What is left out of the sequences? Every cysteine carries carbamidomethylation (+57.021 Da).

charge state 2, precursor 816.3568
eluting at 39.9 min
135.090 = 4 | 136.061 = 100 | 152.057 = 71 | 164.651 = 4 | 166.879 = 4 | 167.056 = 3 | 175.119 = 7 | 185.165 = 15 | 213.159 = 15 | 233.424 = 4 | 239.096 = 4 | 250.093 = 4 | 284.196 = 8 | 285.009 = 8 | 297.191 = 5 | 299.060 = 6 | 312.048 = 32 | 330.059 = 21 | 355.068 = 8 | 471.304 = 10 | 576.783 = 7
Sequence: VIAIDS(ph)DAES(ph)PAKR
Estimated probability: 90%
Mods: phosphorylation on S6 and phosphorylation on S10
Chemical formula: C62H108N18O29P2
Intensity explained: 16%
Protein match: Retinoblastoma-like protein 1 (RBL1, P28749)
Location: 1032-1045
Taxon: Homo sapiens
Measured neutral mass: 1630.699 Da
Stretches of unproven order: V1-I2, I4-S10, P11-K13
Annotated peaks: 175.119 [y1] | 185.165 [a2] | 213.159 [b2] | 284.196 [b3] | 471.304 [y4]

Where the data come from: Source species: Homo sapiens. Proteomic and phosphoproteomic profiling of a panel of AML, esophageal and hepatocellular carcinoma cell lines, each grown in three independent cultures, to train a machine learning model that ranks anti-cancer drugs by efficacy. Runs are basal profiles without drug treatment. The sample: material: cancer cell line. The proteins had been digested by trypsin. What were the spectra measured on? Q Exactive Plus.